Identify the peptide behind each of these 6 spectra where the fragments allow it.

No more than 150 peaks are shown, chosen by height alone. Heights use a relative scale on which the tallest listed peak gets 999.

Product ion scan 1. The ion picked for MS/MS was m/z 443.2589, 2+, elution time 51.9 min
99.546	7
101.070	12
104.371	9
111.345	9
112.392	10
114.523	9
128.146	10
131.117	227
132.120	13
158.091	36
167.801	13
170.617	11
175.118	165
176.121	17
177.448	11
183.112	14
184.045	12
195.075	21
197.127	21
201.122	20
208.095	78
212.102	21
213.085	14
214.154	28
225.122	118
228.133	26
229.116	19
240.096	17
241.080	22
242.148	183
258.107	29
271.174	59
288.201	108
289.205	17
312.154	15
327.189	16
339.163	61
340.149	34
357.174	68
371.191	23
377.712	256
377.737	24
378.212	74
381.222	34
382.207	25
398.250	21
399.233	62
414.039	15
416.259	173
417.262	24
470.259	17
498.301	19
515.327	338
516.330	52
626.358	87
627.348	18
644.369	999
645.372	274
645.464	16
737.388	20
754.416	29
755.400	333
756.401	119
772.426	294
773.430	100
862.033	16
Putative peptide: LQEVQLR
Match confidence: 99%
Mods: none
Chemical formula: C38H68N12O12
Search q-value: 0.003
Protein match: Cathepsin G (Ctsg, P28293)
Specificity: one end was not made by the enzyme
Peak identities:
101.070	immonium Q
158.091	y1-NH3
175.118	y1
176.121	y1+i
201.122	int. EV-CO
214.154	a2
225.122	b2-NH3
228.133	int. VQ
229.116	int. EV
240.096	int. QE-H2O
242.148	b2
258.107	int. QE
271.174	y2-NH3
288.201	y2
289.205	y2+i
339.163	int. QEV-H2O
357.174	int. QEV
371.191	b3
377.712	y6-H2O²⁺
378.212	y6-H2O²⁺+i
398.250	y3-H2O
399.233	y3-NH3
416.259	y3
417.262	y3+i
470.259	b4
498.301	y4-NH3
515.327	y4
516.330	y4+i
626.358	y5-H2O
627.348	y5-NH3
644.369	y5
645.372	y5+i
754.416	y6-H2O
755.400	y6-NH3
756.401	y6-NH3+i
772.426	y6
773.430	y6+i

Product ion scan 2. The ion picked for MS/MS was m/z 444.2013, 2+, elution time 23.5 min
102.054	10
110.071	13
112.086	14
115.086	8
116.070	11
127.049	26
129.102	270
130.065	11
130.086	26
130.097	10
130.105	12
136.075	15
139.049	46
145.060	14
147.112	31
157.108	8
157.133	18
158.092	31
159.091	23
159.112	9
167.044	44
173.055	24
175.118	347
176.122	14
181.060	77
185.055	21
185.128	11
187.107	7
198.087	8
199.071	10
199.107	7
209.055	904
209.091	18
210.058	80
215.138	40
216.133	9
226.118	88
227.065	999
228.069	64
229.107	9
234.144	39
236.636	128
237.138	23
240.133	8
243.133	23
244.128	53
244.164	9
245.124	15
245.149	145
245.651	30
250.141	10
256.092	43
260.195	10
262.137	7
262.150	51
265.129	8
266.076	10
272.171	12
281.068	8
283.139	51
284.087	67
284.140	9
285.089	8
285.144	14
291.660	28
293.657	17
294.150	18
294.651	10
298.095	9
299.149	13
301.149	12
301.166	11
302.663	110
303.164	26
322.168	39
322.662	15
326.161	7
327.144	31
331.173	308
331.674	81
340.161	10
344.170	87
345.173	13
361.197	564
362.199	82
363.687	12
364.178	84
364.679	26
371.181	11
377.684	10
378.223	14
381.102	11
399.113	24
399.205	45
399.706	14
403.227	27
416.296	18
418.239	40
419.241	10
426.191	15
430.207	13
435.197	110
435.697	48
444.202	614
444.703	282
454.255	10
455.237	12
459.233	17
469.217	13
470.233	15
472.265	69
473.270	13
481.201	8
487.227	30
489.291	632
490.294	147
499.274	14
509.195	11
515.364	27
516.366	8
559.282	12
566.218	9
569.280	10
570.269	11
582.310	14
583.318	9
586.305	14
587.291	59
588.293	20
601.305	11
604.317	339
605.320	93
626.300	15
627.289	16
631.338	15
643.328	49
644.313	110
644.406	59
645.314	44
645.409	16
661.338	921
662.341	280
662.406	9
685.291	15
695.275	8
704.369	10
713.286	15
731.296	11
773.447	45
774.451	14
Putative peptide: D(-h2o)EGDKWR
Match confidence: 60%
Alternative assignments: DE(-h2o)GDKWR (confidence 30%)
These differ only in where the modification sits.
Protein match: Glutathione S-transferase class-mu 26 kDa isozyme (P08515)
Peak identities (top candidate):
102.054	immonium E
112.086	immonium R-NH3
145.060	int. GD-CO
157.108	y1-H2O
158.092	y1-NH3
159.091	immonium W
173.055	int. GD
175.118	y1
176.122	y1+i
199.071	a2
209.055	b2-H2O
210.058	b2-H2O+i
216.133	int. DK-CO
227.065	b2
228.069	b2+i
244.128	int. DK
256.092	a3
266.076	b3-H2O
284.087	b3
285.089	b3+i
293.657	y4-H2O²⁺
294.150	y4-NH3²⁺
294.651	y4-NH3²⁺+i
301.149	int. GDK
302.663	y4²⁺
303.164	y4²⁺+i
322.168	y5-H2O²⁺
322.662	y5-NH3²⁺
331.173	y5²⁺
331.674	y5²⁺+i
344.170	y2-NH3
345.173	y2-NH3+i
361.197	y2
362.199	y2+i
381.102	b4-H2O
399.113	b4
430.207	int. DKW
435.197	p-H2O²⁺
435.697	p-H2O²⁺+i
444.202	p²⁺
444.703	p²⁺+i
472.265	y3-NH3
473.270	y3-NH3+i
487.227	int. GDKW
489.291	y3
490.294	y3+i
509.195	b5-H2O
586.305	y4-H2O
587.291	y4-NH3
588.293	y4-NH3+i
604.317	y4
605.320	y4+i
643.328	y5-H2O
644.313	y5-NH3
645.314	y5-NH3+i
661.338	y5
662.341	y5+i
685.291	a6
695.275	b6-H2O
713.286	b6

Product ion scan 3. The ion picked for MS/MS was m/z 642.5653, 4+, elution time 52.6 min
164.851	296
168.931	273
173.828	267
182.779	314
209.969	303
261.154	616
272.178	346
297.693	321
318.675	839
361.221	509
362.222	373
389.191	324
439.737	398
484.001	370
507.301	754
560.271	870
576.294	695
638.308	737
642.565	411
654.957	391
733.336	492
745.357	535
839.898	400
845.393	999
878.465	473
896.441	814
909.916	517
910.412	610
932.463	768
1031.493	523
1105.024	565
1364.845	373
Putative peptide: KIQHELEEAEERADIAESQ(deam)VNK
Match confidence: 45%
Alternative assignments: KLQHELEEAEERADIAESQ(deam)VNK (confidence 45%)
The sequence fits with Ile and with Leu.
Peak identities (top candidate):
261.154	y2
318.675	b5²⁺
439.737	b7²⁺
507.301	b4
560.271	b14³⁺
576.294	y5
638.308	p-NH3⁴⁺
642.565	p⁴⁺
733.336	y19³⁺
745.357	y13²⁺
839.898	b14²⁺
845.393	y15²⁺
878.465	b7
896.441	b15²⁺
909.916	y16²⁺
910.412	y16²⁺+i

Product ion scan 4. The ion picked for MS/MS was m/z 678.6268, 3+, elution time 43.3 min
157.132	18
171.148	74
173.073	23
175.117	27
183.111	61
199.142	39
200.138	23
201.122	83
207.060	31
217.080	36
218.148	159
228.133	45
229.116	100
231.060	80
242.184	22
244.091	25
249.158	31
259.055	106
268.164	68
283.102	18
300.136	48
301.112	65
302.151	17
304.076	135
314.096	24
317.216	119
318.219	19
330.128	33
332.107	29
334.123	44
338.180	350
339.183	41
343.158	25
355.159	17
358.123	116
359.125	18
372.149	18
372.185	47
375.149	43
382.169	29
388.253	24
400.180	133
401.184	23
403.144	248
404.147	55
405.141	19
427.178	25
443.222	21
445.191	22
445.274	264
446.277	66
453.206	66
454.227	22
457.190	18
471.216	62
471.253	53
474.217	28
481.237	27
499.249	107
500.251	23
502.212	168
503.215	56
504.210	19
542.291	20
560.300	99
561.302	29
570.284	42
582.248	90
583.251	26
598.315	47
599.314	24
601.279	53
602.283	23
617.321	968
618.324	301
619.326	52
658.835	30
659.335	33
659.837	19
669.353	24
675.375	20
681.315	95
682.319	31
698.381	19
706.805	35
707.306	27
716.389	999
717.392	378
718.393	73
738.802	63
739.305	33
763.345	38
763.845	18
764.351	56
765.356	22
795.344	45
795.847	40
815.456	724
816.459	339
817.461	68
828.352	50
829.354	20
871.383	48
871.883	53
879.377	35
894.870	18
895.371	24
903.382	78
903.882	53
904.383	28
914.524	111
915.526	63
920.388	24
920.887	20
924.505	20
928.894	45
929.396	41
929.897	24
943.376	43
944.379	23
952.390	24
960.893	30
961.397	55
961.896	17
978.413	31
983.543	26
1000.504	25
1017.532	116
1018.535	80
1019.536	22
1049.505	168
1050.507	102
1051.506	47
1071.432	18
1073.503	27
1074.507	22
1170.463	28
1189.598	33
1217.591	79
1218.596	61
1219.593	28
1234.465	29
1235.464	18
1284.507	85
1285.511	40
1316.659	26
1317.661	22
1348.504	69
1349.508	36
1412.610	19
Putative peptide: LDSELKNM(diox)QDM(ox)VEDYR
Match confidence: 90%
Mods: dioxidation on M8 and oxidation on M11
Chemical formula: C82H132N22O34S2
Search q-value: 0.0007
Protein match: Keratin, type II cytoskeletal 1 (KRT1, P04264)
Peak identities:
175.117	y1
201.122	a2
229.116	b2
338.180	y2
339.183	y2+i
427.178	b4-H2O
445.191	b4
453.206	y3
582.248	y4
583.251	y4+i
681.315	y5
682.319	y5+i
706.805	y11-CH4SO²⁺
707.306	y11-CH4SO²⁺+i
738.802	y11²⁺
739.305	y11²⁺+i
763.345	y12-CH4SO²⁺
763.845	y12-CH4SO²⁺+i
764.351	y6-CH4SO
765.356	y6-CH4SO+i
795.344	y12²⁺
795.847	y12²⁺+i
828.352	y6
829.354	y6+i
871.383	y14-CH4SO²⁺
871.883	y14-CH4SO²⁺+i
879.377	y7-CH4SO
894.870	y14-NH3²⁺
895.371	y14-NH3²⁺+i
903.382	y14²⁺
903.882	y14²⁺+i
904.383	y14²⁺+2i
928.894	y15-CH4SO²⁺
929.396	y15-CH4SO²⁺+i
929.897	y15-CH4SO²⁺+2i
943.376	y7
944.379	y7+i
952.390	y15-NH3²⁺
960.893	y15²⁺
961.397	y15²⁺+i
961.896	y15²⁺+2i
1071.432	y8
1170.463	y9-CH4SO
1234.465	y9
1235.464	y9+i
1284.507	y10-CH4SO
1285.511	y10-CH4SO+i
1348.504	y10
1349.508	y10+i
1412.610	y11-CH4SO

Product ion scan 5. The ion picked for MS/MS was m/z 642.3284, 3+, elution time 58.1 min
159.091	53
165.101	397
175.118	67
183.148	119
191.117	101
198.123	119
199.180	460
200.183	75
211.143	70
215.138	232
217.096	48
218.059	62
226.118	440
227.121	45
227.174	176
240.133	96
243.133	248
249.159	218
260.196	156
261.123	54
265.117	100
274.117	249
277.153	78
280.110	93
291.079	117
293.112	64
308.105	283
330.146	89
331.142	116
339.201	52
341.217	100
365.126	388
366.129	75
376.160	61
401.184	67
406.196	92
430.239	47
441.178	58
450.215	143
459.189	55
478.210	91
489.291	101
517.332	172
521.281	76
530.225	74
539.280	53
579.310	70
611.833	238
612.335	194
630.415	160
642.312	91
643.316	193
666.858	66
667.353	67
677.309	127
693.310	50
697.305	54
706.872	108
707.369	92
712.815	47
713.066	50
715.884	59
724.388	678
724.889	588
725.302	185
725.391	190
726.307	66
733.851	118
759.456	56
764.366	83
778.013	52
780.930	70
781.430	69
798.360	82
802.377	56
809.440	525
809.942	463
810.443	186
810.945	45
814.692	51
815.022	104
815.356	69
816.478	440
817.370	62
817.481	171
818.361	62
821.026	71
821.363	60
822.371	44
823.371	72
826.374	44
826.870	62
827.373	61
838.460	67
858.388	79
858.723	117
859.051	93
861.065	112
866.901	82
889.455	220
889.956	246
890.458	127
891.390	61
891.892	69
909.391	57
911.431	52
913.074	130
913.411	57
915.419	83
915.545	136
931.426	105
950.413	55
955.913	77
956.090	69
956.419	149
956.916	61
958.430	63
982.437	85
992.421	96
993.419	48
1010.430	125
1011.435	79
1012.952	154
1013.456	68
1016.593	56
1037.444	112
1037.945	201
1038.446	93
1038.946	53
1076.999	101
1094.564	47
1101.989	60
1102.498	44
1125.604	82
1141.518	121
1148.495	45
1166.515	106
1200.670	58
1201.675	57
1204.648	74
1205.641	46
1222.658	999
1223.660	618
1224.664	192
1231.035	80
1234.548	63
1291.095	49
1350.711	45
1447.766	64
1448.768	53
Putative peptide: unidentified

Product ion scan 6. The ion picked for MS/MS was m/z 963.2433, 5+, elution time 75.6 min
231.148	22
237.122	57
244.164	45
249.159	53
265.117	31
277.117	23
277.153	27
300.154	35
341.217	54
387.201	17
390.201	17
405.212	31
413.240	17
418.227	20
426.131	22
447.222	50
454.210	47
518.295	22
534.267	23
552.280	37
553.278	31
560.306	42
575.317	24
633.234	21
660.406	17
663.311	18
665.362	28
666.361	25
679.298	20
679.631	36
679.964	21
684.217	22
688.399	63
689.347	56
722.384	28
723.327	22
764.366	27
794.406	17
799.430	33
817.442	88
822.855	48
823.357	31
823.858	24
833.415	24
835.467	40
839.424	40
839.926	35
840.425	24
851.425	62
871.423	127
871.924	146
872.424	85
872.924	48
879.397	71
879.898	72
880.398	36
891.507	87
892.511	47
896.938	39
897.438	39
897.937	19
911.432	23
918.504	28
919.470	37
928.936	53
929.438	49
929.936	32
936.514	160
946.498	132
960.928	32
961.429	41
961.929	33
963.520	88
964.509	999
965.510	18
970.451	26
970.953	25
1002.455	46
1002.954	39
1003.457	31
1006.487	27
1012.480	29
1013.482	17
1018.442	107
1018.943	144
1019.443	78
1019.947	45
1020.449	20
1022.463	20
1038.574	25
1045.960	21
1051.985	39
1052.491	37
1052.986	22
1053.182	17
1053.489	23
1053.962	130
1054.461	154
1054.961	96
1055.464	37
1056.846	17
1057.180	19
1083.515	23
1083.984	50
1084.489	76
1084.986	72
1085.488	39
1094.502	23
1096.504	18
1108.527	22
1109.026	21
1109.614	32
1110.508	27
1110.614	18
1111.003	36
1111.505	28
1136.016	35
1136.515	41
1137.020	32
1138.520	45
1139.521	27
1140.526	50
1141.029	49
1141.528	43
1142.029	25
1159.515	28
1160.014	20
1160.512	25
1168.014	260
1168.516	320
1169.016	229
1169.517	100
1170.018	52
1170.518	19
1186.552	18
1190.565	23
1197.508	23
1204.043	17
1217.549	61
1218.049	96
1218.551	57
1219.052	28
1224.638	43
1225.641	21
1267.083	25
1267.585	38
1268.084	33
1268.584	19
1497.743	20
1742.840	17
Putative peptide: TYLNGDHVTHPDFM(ox)LYDALDVVLYMDPM(diox)C(cam)LDAFPKLVC(cam)FK
Match confidence: 55%
Alternative assignments: TYLNGDHVTHPDFM(ox)LYDALDVVLYM(diox)DPMC(cam)LDAFPKLVC(cam)FK (confidence 30%)
These differ only in where the modification sits.
Protein match: Glutathione S-transferase class-mu 26 kDa isozyme (P08515)
Peak identities (top candidate):
237.122	a2
265.117	b2
277.153	y2-NH3
300.154	int. DAL
447.222	int. LDAF
454.210	y3
679.298	b17³⁺
679.631	b17³⁺+i
679.964	b17³⁺+2i
822.855	b14²⁺
823.357	b14²⁺+i
823.858	b14²⁺+2i
879.397	b15²⁺
879.898	b15²⁺+i
880.398	b15²⁺+2i
891.507	y7
892.511	y7+i
960.928	b16²⁺
961.429	b16²⁺+i
961.929	b16²⁺+2i
1002.455	y16²⁺
1002.954	y16²⁺+i
1003.457	y16²⁺+2i
1018.442	b17²⁺
1018.943	b17²⁺+i
1019.443	b17²⁺+2i
1019.947	b17²⁺+3i
1038.574	y8
1053.962	b18²⁺
1054.461	b18²⁺+i
1054.961	b18²⁺+2i
1055.464	b18²⁺+3i
1056.846	y26³⁺
1057.180	y26³⁺+i
1083.984	y17²⁺
1084.489	y17²⁺+i
1084.986	y17²⁺+2i
1085.488	y17²⁺+3i
1109.614	y9
1110.508	b19²⁺
1110.614	y9+i
1111.003	b19²⁺+i
1111.505	b19²⁺+2i
1138.520	b10
1139.521	b10+i
1140.526	y18²⁺
1141.029	y18²⁺+i
1141.528	y18²⁺+2i
1142.029	y18²⁺+3i
1168.014	b20²⁺
1168.516	b20²⁺+i
1169.016	b20²⁺+2i
1169.517	b20²⁺+3i
1217.549	b21²⁺
1218.049	b21²⁺+i
1218.551	b21²⁺+2i
1219.052	b21²⁺+3i
1224.638	y10
1225.641	y10+i
1267.083	b22²⁺
1267.585	b22²⁺+i
1268.084	b22²⁺+2i
1268.584	b22²⁺+3i
1497.743	y12

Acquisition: The sample was obtained from Mus musculus. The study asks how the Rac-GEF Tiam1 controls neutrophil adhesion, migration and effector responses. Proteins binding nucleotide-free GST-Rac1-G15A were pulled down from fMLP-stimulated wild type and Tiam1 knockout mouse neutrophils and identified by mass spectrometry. Sample details: material: neutrophils; treatment: fMLP; bait GST-Rac1-G15A; extract: GST-Rac1-G15A pull-down, high-pH reversed-phase fractions. Digest: trypsin. Instrument used: Orbitrap Fusion Lumos. Fragmentation used: HCD.